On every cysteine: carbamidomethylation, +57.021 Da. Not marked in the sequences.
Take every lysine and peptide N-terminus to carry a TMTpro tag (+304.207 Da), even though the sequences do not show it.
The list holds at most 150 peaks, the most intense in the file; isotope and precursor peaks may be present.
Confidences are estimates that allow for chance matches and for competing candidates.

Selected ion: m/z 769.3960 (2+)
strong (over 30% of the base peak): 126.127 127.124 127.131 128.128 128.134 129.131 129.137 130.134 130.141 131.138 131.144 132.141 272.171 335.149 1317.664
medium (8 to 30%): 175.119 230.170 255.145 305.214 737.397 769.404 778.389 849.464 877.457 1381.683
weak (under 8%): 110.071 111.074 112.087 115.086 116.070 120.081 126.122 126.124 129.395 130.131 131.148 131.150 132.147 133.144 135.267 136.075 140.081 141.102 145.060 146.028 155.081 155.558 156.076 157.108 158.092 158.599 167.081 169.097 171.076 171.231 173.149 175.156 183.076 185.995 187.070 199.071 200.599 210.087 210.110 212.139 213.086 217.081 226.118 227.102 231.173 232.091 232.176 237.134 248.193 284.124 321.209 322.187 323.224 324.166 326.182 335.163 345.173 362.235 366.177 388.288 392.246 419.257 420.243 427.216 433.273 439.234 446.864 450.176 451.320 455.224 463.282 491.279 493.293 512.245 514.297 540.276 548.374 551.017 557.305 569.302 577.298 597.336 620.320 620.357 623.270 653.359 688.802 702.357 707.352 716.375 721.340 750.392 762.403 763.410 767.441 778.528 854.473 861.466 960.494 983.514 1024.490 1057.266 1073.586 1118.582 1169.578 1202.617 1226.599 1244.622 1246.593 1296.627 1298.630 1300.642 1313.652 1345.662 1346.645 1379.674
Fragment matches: y1 +R at 175.119, y2 +P at 272.171, y4 +LE at 514.297, b1 +G at 362.235, b2 +E at 491.279, b3 +E at 620.320, b4 +S at 707.352, b5 +A at 778.389, b6 +V at 877.457, b7 +M[Oxidation] at 1024.490, y1-H2O at 157.108, y1-NH3 at 158.092, y2-NH3 at 255.145, y5-CH4SO at 597.336, y7-CH4SO at 767.441, y8-CH4SO at 854.473, y9-CH4SO at 983.514, b7-CH4SO at 960.494, b9-CH4SO at 1202.617, b10-H2O at 1345.662, a2 at 463.282, a5 at 750.392, a6 at 849.464, parent-CH4SO++ at 737.397, Imm-R-NH3 at 112.087, cleaved tag at 305.214, reporter ion at 126.122, reporter ion at 126.124, reporter ion at 126.127, reporter ion at 127.124, reporter ion at 127.131, reporter ion at 128.128, reporter ion at 128.134, reporter ion at 129.131, reporter ion at 129.137, reporter ion at 130.131, reporter ion at 130.134, reporter ion at 130.141, reporter ion at 131.138, reporter ion at 131.144, reporter ion at 131.148, reporter ion at 131.150, reporter ion at 132.141, reporter ion at 132.147, reporter ion at 133.144
Putative IDs:
#1 GEESAVM[Oxidation]LEPR - 0.99
Modified residues: oxidation on M7 | Formula: C58[13C]7H109N15[15N]2O23S | Precursor mass error: -0.3 ppm | Share of listed intensity explained: 72% | Bonds covered: 9 of 10 | Protein match: Carboxypeptidase Q (Cpq, Q9WVJ3) | Measured neutral mass: 1536.777 Da | Stretches of unproven order: L8-E9

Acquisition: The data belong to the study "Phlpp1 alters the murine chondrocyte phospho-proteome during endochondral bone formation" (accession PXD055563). The biological source of the sample is Mus musculus. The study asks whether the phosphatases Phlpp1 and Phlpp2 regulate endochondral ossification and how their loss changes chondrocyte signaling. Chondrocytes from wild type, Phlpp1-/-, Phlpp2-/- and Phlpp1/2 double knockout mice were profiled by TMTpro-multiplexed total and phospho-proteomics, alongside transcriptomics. Experimental condition: material: chondrocytes; extract: total protein (unenriched); fraction: 09. Proteins were digested with trypsin. MS instrument: Orbitrap Fusion Lumos.